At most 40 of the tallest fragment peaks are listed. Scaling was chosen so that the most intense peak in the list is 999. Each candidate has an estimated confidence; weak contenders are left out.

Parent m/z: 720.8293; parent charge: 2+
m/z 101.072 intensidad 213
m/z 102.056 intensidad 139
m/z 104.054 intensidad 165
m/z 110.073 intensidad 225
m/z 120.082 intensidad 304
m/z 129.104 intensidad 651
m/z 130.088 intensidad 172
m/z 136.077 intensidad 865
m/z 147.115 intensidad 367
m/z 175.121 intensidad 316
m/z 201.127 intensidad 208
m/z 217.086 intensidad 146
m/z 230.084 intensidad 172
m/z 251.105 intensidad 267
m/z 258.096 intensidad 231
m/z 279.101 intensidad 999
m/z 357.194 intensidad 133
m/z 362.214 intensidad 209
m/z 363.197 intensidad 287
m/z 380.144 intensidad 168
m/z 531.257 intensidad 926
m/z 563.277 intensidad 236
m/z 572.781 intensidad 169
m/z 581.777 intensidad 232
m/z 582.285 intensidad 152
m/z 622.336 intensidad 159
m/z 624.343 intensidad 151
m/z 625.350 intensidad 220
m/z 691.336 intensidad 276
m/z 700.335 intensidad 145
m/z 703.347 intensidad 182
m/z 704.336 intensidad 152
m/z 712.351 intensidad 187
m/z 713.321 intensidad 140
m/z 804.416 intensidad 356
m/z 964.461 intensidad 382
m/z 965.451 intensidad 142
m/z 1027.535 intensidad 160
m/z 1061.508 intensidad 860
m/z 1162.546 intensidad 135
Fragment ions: 147.12 = y1 | 363.20 = y3 | 563.28 = y5 | 691.34 = y6 | 804.42 = y7 | 964.46 = y8 | 1061.51 = y9 | 531.26 = y9^2+ | 1162.55 = y10 | 581.78 = y10^2+ | 279.10 = b2 | 380.14 = b3 | 129.10 = y1-H2O | 130.09 = y1-NH3 | 572.78 = y10-H2O^2+ | 251.11 = a2 | 217.09 = internal-DT | 258.10 = internal-PC[Carbamidomethyl] | 101.07 = Imm-Q | 102.06 = Imm-E | 136.08 = Imm-Y
Interpretation: YDTPC[Carbamidomethyl]IQAESEK (prob. 99%)
Elemental formula: C60H93N15O24S; Explained intensity: 70%; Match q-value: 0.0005; From protein: 26S proteasome non-ATPase regulatory subunit 12 (PSMD12, O00232); Location: 251-262; Taxon: Homo sapiens

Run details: The sample was sourced from Homo sapiens. Sample conditions: strain: HK-2; material: cells; treatment: sodium oxalate. Proteins were subjected to digestion with trypsin. Tandem mass spectra were obtained on Q Exactive by means of HCD fragmentation.